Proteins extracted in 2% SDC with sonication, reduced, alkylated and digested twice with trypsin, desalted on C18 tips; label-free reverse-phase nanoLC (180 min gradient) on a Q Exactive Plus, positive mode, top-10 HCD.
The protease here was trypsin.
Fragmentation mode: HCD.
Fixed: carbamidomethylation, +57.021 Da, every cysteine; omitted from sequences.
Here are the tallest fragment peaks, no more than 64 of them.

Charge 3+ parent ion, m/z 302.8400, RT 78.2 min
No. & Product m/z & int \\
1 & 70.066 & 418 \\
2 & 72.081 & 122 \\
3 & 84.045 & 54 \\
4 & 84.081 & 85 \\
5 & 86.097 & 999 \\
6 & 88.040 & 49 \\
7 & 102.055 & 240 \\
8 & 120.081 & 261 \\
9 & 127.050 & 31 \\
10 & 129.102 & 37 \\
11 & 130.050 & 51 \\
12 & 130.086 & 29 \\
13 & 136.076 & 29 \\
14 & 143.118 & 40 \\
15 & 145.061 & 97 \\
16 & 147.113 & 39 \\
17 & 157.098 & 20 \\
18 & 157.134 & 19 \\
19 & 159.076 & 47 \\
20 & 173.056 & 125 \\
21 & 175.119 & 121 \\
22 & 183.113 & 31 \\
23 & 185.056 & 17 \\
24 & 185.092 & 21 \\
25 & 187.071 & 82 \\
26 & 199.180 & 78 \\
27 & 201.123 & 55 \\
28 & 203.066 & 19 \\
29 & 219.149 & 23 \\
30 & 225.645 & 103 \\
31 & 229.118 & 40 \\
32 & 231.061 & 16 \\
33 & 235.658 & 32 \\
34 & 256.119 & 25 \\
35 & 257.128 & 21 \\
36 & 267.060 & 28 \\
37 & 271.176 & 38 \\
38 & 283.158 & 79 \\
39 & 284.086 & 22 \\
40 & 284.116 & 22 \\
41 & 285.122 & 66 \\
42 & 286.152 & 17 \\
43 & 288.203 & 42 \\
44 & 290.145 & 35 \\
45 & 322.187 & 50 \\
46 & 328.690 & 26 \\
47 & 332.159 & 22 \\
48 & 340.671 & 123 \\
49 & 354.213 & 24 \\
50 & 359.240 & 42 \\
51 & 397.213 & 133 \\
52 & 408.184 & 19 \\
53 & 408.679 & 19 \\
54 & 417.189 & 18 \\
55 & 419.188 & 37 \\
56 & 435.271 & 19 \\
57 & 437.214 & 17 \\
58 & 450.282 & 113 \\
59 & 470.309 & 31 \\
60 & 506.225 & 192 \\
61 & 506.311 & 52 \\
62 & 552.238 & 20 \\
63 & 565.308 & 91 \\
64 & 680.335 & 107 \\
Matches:
- LLDDFRK, very high, 99%
PTMs: none; Monoisotopic mass: 905.4971 Da; Residues whose order the peaks leave open: F5-R6
Fragment ions:
86.097	Imm-L/I
120.081	Imm-F
397.213	y6^2+
340.671	y5^2+
450.282	y3
680.335	y5
225.645	y3^2+
565.308	y4
84.081	Imm-K-NH3
283.158	y4^2+
199.180	a2
201.123	internal LD-CO
88.040	Imm-D
229.118	internal LD
147.113	y1
129.102	y1-H2O
130.086	y1-NH3
332.159	y5-NH3^2+
203.066	internal DD-CO
231.061	internal DD